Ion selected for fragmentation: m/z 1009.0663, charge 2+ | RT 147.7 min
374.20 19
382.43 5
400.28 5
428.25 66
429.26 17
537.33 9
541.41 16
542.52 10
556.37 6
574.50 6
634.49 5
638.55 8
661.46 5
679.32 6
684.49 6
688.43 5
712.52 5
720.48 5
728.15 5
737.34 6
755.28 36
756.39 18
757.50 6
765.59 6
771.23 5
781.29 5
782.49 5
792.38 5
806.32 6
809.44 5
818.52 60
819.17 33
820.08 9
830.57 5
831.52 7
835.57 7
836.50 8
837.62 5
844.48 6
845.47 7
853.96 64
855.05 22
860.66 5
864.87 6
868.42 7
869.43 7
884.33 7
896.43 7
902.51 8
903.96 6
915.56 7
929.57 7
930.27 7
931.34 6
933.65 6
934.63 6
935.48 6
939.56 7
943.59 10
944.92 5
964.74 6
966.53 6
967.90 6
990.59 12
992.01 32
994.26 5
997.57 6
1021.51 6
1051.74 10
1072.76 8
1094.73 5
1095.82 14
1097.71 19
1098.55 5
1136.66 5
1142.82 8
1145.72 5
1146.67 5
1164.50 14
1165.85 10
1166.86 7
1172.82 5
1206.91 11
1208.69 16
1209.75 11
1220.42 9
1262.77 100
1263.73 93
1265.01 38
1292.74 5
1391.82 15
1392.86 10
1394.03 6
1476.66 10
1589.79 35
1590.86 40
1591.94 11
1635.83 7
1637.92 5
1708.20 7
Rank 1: YFAPFEPAQIQALIPLAK [very strong]
Formula: C99H149N21O24
Calculated monoisotopic mass: 2016.1084 Da
Bonds covered: 11 of 17
Source protein: N-acetylmuramoyl-L-alanine amidase AmiD (amiD, P75820)
Taxon: Escherichia coli
Order not shown by the fragments: Y1-F2, P4-F5, A12-L13, P15-K18
Assigned peaks:
y4: 428.25
y4 M+1: 429.26
y5: 541.41
b6-18: 737.34
b6: 755.28
b6 M+1: 756.39
y15^2: 818.52
y8-18: 835.57
y8-17: 836.50
y8-17 M+1: 837.62
y16^2: 853.96
y9: 966.53
y10: 1094.73
b10: 1164.50
y11: 1165.85
y11 M+1: 1166.86
y12: 1262.77
y12 M+1: 1263.73
b11: 1292.74
y13: 1391.82
y13 M+1: 1392.86
b13: 1476.66
b14: 1589.79
b14 M+1: 1590.86
y15: 1635.83

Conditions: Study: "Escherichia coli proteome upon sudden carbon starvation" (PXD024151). Material from Escherichia coli was analysed. Experimental condition: material: cells. The digestion used trypsin. Measured on LTQ Orbitrap Elite (CID). The fragment scans are low resolution (about ±0.5 m/z).